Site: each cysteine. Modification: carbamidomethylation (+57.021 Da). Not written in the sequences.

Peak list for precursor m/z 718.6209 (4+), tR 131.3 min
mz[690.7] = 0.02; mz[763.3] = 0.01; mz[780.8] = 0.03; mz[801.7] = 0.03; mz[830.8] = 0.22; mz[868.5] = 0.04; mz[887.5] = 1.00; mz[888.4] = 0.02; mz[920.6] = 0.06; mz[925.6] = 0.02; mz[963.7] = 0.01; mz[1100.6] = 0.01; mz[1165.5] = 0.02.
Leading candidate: IVGISDAYGALHDPNGLDIDYLLDRR 0.90
Molecular formula: C127H199N35O41
Calculated mass: 2870.4563 Da
Share of listed intensity explained: 89%
Backbone bonds with an ion: 5 of 25
Precursor neutral mass: 2870.454 Da
Residues the ladder does not order: I1-V2, D6-D13, P14-R26
Ion assignments:
| m/z | ion |
|---|---|
| 780.8 | y_13++ |
| 801.7 | y_21+++ |
| 830.8 | y_22+++ |
| 868.5 | y_23+++ |
| 887.5 | y_24+++ |

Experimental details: Sample source (organism): Staphylococcus aureus subsp. aureus str. Newman. Experimental condition: strain: Newman; material: cells; medium: chemically defined medium without methionine; treatment: methionine addition after methionine deprivation; dose: 10 mM methionine; time: 240 min after methionine addition; method: Orbitrap Elite, label-free. Proteins were digested with trypsin. Fragmentation type: CID. Expect fragment mass errors of up to 0.5 m/z.